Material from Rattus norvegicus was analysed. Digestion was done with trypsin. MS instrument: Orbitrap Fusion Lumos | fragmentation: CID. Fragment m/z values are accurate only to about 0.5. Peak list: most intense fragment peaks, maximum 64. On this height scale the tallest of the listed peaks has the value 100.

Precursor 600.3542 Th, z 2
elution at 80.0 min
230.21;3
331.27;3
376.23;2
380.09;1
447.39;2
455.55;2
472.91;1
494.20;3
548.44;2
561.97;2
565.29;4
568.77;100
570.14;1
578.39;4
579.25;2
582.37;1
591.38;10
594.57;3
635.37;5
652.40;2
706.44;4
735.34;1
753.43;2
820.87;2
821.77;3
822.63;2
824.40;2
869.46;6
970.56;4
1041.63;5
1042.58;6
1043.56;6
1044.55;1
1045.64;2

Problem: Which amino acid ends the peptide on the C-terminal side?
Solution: Lysine, K.

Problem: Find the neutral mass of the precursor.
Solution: Result 1198.694 Da; calc: (m/z − 1.00728) × 2.

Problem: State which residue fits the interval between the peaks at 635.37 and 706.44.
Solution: With a residue mass of 71.04, alanine (A) matches the gap of 71.07.

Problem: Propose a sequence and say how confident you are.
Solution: (+229.16)-TYASTAK(+229.16) (99%)

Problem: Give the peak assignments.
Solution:
ion	m/z
y1	376.23
y2	447.39
y4	635.37
y5	706.44
y6	869.46
b1	331.27
b2	494.20
b3	565.29
b4	652.40
b5	753.43
b6	824.40
b5-H2O	735.34
precursor-H2O++	591.38